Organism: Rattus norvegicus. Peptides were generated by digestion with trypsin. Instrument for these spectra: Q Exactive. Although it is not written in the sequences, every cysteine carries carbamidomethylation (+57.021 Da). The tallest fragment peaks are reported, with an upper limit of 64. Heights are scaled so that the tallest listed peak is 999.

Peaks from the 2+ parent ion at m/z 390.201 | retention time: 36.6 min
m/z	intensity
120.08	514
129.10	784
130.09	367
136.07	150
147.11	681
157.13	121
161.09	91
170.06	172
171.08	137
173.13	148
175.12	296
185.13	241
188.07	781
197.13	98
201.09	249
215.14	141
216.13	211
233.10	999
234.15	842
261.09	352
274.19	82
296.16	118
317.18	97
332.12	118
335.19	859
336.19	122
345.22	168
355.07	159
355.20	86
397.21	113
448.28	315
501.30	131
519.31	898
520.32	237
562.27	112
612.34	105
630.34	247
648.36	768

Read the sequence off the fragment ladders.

The neutral mass calculated from the precursor m/z 390.201 and charge 2+ is 778.387 Da.

Here is the y series, read from the C-terminus and starting from water plus a proton (19.018):
y1 147.11: +128.09 = K
y2 234.15: +87.04 = S
y3 335.19: +101.04 = T
y4 448.28: +113.09 = L/I
y5 519.31: +71.03 = A
y6 648.36: +129.05 = E
MH+ minus the last y ion: 131.03 = M

b ions, from the N-terminus, starting at a proton (1.007):
b2 261.09: +260.08 = a gap, perhaps E + M
b3 332.12: +71.03 = A

Sequence matched: MEALTSK (theoretical mass 778.389 Da). The steps do not tell L from I, so the letters chosen there are not shown by the ladders.

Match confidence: 99%
Assigned peaks:
- 233.10: a2
- 519.31: y5
- 335.19: y3
- 234.15: y2
- 129.10: y1-H2O
- 648.36: y6
- 147.11: y1
- 130.09: y1-NH3
- 261.09: b2
- 448.28: y4
- 201.09: int EA
- 630.34: y6-H2O
- 185.13: int AL
- 216.13: y2-H2O
- 215.14: int LT
- 501.30: y5-H2O
- 157.13: int AL-CO
- 332.12: b3
- 197.13: int LT-H2O
- 317.18: y3-H2O